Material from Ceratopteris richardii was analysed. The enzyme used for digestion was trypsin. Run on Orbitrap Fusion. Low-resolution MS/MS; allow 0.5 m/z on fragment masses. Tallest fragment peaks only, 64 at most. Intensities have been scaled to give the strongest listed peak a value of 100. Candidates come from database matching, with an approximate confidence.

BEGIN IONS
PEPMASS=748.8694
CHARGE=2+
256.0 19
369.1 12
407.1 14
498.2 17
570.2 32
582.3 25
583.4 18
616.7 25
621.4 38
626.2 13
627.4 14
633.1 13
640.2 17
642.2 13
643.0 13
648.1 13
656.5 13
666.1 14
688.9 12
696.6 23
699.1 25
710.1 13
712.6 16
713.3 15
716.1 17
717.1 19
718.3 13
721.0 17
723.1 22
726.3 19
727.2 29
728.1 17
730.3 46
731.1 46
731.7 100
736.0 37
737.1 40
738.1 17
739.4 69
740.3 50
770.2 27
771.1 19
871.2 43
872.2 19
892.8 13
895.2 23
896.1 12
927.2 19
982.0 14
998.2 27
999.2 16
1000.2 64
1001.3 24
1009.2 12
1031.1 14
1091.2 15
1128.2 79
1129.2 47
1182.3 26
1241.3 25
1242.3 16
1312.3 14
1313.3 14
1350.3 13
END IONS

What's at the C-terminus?
K, that is, lysine.

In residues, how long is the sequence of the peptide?
Residue count: 13.

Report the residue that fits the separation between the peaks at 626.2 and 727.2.
The step is 101.0; threonine (T) has residue mass 101.0 and matches it.

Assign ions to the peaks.
ion	m/z
y3	407.1
y4	570.2
y5	699.1
y6	770.2
y7	871.2
y8	1000.2
y9	1128.2
y10	1241.3
y10++	621.4
y11	1312.3
y12++	713.3
b3	256.0
b4	369.1
b6	626.2
b7	727.2
b9	927.2
b12	1350.3
b7-NH3	710.1
prec-H2O++	739.4
b7 isotope	728.1
y7 isotope	872.2
y8 isotope	1001.3
y9 isotope	1129.2
y10 isotope	1242.3
y11 isotope	1313.3

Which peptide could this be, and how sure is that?
  ALAIQETAEYMEK [very strong]

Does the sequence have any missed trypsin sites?
No missed sites.

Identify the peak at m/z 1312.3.
m/z 1312.3 is y11: the last 11 residues (AIQETAEYMEK), charge 1+.

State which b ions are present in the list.
b3, b4, b6, b7, b9 and b12.

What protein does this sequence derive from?
Histidine decarboxylase (KP509_17G003300, A0A8T2SSD4), residues 450 to 462.